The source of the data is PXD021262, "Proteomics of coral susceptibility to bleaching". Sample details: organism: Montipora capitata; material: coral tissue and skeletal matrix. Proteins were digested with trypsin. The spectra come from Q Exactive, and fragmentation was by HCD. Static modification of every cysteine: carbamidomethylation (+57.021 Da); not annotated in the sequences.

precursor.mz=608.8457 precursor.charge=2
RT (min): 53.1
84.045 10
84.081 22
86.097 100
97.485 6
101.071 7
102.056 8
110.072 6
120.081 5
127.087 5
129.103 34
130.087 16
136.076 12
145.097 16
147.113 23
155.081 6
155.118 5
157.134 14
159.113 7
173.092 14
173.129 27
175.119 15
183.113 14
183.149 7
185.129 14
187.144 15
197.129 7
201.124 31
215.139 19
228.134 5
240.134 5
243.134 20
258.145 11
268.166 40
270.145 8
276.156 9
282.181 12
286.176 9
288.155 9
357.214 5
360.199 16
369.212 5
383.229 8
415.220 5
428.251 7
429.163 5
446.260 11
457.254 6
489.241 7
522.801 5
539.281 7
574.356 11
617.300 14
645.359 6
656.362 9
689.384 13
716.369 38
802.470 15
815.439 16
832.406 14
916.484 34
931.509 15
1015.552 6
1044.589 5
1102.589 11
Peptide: ATLEVEKAVEK (0.99)
Modifications: none; Intensity explained: 45%; Order not fixed by the main ion series: A1-T2, V5-E6, A8-V9
Peaks accounted for: imm(E-H2O) 84.05, imm(K-NH3) 84.08, imm(L/I) 86.10, imm(E) 102.06, y1-H2O+ 129.10, y1-NH3+ 130.09, a2+ 145.10, y1+ 147.11, b2-H2O+ 155.08, b2+ 173.09, y2-H2O+ 258.15, b3-H2O+ 268.17, y2+ 276.16, b3+ 286.18, y3-H2O+ 357.21, b4+ 415.22, y4-H2O+ 428.25, y4+ 446.26, y8-H2O++ 457.25, y9++ 522.80, y5+ 574.36, y7+ 802.47, y8+ 931.51, y9+ 1044.59